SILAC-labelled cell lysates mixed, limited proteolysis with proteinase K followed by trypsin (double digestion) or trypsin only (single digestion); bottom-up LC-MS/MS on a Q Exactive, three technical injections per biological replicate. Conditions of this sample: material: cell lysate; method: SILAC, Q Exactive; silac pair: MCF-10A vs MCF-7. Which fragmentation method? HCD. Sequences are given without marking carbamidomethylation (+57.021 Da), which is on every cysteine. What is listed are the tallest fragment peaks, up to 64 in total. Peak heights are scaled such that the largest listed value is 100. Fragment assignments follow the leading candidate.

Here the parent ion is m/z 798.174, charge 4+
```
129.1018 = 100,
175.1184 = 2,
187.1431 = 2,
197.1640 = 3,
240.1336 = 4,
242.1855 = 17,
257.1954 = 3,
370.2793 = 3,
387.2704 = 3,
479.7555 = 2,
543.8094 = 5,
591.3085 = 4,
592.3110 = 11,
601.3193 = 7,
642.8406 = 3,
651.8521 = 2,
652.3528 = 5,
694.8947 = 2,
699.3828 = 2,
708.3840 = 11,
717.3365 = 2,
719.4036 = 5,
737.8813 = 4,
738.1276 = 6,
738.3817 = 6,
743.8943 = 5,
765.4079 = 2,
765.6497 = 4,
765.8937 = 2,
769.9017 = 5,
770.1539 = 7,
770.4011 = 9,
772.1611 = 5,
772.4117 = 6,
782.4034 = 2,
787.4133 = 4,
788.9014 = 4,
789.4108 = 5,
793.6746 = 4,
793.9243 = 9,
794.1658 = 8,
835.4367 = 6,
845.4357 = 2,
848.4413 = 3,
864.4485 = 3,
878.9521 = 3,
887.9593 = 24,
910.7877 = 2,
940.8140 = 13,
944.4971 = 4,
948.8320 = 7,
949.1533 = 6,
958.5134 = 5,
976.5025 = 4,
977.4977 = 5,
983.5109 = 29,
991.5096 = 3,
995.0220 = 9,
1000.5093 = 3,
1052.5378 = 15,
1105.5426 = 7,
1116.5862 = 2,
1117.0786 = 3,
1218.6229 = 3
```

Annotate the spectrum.
591.3085 -> y5, 719.4036 -> y6 +K, 848.4413 -> y7 +E, 976.5025 -> y8 +Q, 1105.5426 -> y9 +E, 1218.6229 -> y10 +I, 788.9014 -> y13 2+ +KET, 887.9593 -> y15 2+ +PT, 592.3110 -> y15 3+, 944.4971 -> y16 2+ +L, 995.0220 -> y17 2+ +T, 1052.5378 -> y18 2+ +N(+0.98), 1116.5862 -> y19 2+ +K, 940.8140 -> y24 3+, 983.5109 -> y25 3+ +K, 737.8813 -> y25 4+, 769.9017 -> y26 4+ +K, 242.1855 -> b2 +LK, 370.2793 -> b3 +K, 958.5134 -> b8, 479.7555 -> b8 2+, 543.8094 -> b9 2+ +K, 601.3193 -> b10 2+ +N(+0.98), 651.8521 -> b11 2+ +T, 708.3840 -> b12 2+ +L, 878.9521 -> y15-H2O 2+, 642.8406 -> b11-H2O 2+, 699.3828 -> b12-H2O 2+, 793.6746 -> precursor-H2O 4+, 793.9243 -> precursor-NH3 4+, 257.1954 -> internal-KK, 738.1276 -> y25 4+ M+1, 738.3817 -> y25 4+ M+2, 770.1539 -> y26 4+ M+1, 770.4011 -> y26 4+ M+2, 1117.0786 -> y19 2+ M+1

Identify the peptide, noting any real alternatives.
LKKTETQEKN(+0.98)TLPTKETIEQEKRSEIS
Assignment confidence: 99%